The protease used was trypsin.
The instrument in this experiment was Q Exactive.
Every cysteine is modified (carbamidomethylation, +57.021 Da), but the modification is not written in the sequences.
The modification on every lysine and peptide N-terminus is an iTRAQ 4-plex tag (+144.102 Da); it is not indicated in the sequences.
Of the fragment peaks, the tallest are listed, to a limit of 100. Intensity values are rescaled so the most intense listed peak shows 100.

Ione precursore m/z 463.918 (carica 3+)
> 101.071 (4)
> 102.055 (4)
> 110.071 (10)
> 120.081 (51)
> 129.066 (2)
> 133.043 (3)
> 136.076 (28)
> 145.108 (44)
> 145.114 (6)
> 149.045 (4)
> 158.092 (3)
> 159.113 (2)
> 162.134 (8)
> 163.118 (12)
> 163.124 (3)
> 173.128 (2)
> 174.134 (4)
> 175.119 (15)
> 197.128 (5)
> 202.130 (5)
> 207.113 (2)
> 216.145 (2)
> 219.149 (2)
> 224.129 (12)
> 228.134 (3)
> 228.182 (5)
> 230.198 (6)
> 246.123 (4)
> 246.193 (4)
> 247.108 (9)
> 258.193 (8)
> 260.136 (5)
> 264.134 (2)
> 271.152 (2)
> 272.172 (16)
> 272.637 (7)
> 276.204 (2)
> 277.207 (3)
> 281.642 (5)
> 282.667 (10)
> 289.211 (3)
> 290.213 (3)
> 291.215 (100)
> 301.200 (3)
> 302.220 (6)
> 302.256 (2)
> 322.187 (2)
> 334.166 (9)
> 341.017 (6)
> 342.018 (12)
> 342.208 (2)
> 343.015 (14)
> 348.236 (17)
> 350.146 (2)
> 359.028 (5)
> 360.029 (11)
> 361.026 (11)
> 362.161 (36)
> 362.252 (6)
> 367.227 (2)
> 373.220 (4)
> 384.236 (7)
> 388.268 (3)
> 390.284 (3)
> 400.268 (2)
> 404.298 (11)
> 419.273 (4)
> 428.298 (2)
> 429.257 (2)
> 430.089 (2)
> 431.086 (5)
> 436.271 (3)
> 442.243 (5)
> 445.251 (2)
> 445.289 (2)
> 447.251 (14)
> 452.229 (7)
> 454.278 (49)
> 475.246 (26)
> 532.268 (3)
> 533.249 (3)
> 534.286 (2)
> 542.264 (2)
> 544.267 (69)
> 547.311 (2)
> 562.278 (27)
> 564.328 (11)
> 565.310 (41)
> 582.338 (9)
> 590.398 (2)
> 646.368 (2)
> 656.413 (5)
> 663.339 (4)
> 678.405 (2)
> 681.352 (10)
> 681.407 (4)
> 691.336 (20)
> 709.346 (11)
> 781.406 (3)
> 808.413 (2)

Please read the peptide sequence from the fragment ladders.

A precursor at m/z 463.918 with charge 3+ means a neutral mass of 1388.732 Da.

The y ions, taken from the C-terminus, build up from water plus a proton (19.018):
y1 291.215: +272.197 = K(+144.10)
y2 454.278: +163.063 = Y
y3 582.338: +128.060 = Q
y4 681.407: +99.069 = V
Step from the last y ion to MH+: 708.33 = a gap, not read here

Beginning at a proton (1.007), read the b ions from the N-terminus:
b1 202.130: +201.123 = G with the terminal +144.10
b2 362.161: +160.031 = C(+57.02)
b3 475.246: +113.085 = L/I
b4 562.278: +87.032 = S
b5 709.346: +147.068 = F
b6 808.413: +99.067 = V
Going from the last b ion to the whole peptide (MH+ minus water): 563.32 = a gap, not read here

This spectrum was matched to GCISFVQYK, which has a computed mass of 1388.737 Da. The ladders do not distinguish L from I.

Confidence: 0.99
Assignments:
m/z 101.071: imm. Q
m/z 120.081: imm. F
m/z 133.043: imm. C(cam)
m/z 136.076: imm. Y
m/z 145.108: whole tag
m/z 174.134: a1
m/z 202.130: b1
m/z 228.134: internal VQ
m/z 291.215: y1
m/z 334.166: a2
m/z 362.161: b2
m/z 436.271: y2-H2O
m/z 447.251: a3
m/z 454.278: y2
m/z 475.246: b3
m/z 534.286: a4
m/z 544.267: b4-H2O
m/z 562.278: b4
m/z 564.328: y3-H2O
m/z 565.310: y3-NH3
m/z 582.338: y3
m/z 681.352: a5
m/z 681.407: y4
m/z 691.336: b5-H2O
m/z 709.346: b5
m/z 808.413: b6